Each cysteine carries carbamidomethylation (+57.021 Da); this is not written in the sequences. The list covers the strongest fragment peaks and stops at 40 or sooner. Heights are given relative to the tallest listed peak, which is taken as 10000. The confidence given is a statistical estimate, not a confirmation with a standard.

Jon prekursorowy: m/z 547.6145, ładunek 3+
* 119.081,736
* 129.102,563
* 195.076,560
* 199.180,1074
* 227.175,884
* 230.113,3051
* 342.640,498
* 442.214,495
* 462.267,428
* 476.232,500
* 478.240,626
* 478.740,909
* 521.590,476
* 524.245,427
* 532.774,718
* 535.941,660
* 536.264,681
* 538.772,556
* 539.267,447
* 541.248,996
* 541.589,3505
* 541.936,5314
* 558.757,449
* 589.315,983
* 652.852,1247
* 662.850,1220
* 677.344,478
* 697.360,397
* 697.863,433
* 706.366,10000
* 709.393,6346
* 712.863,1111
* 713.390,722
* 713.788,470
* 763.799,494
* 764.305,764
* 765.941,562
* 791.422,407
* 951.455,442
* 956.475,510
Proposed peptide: TQSFLICTEGAKASK (secure)
Mods: only the fixed ones | Chemical formula: C70H117N19O24S | Theoretical neutral mass: 1639.8240 Da | Mass error: -1.4 ppm | Backbone bonds with an ion: 7 of 14 | Stretches of unproven order: T1-Q2, E9-K15
Identified fragments: y1-H2O (129.102) | int. LI-CO (199.180) | int. LI (227.175) | b2 (230.113) | y9²⁺ (476.232) | y10²⁺ (532.774) | p-NH3³⁺ (541.936) | y11²⁺ (589.315) | y12²⁺ (662.850) | y13-H2O²⁺ (697.360) | y13-H2O²⁺ isotope (697.863) | y13²⁺ (706.366) | y8 (791.422) | b8 (951.455)

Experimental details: The sample: run type: standard. Which fragmentation method? HCD. The sample consists of synthetic peptides.